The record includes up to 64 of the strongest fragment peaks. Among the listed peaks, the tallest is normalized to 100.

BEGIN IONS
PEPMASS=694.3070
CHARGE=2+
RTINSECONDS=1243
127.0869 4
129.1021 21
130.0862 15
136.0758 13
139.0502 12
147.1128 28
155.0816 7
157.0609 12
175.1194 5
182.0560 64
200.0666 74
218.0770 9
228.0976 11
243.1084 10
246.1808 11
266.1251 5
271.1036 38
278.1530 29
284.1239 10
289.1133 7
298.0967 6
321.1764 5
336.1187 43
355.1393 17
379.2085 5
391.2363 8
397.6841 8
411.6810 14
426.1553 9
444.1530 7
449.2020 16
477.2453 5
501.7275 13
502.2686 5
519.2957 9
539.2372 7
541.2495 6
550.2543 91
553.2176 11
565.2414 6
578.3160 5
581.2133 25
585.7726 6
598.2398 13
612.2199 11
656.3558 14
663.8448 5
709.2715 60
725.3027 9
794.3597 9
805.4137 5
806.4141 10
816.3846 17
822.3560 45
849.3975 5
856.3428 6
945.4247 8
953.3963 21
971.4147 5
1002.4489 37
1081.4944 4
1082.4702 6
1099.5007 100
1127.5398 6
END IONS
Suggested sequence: [Carbamyl]-SSAPGEC[Carbamidomethyl]HQIMK (prob. 0.99)
Modified residues: carbamylation on the N-terminus and carbamidomethylation on C7 | Molecular formula: C55H90N18O20S2 | Bond coverage: 10 of 11 | Observed mass: 1386.599 Da
Annotation: 147.1128: y1, 278.1530: y2, 391.2363: y3, 519.2957: y4, 656.3558: y5, 816.3846: y6, 945.4247: y7, 1002.4489: y8, 501.7275: y8++, 1099.5007: y9, 550.2543: y9++, 585.7726: y10++, 218.0770: b2, 289.1133: b3, 129.1021: y1-H2O, 130.0862: y1-NH3, 502.2686: y4-NH3, 1081.4944: y9-H2O, 1082.4702: y9-NH3, 541.2495: y9-H2O++, 200.0666: b2-H2O, 271.1036: b3-H2O, 426.1553: b8-H2O++, 127.0869: internal PG-CO, 155.0816: internal PG, 266.1251: internal HQ, 284.1239: internal PGE, 298.0967: internal C[Carbamidomethyl]H, 379.2085: internal HQI, 444.1530: internal PGEC[Carbamidomethyl], 539.2372: internal C[Carbamidomethyl]HQI, 581.2133: internal PGEC[Carbamidomethyl]H, 709.2715: internal PGEC[Carbamidomethyl]HQ

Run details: Origin (species): Homo sapiens. The protease here was trypsin. Fragmentation used: HCD.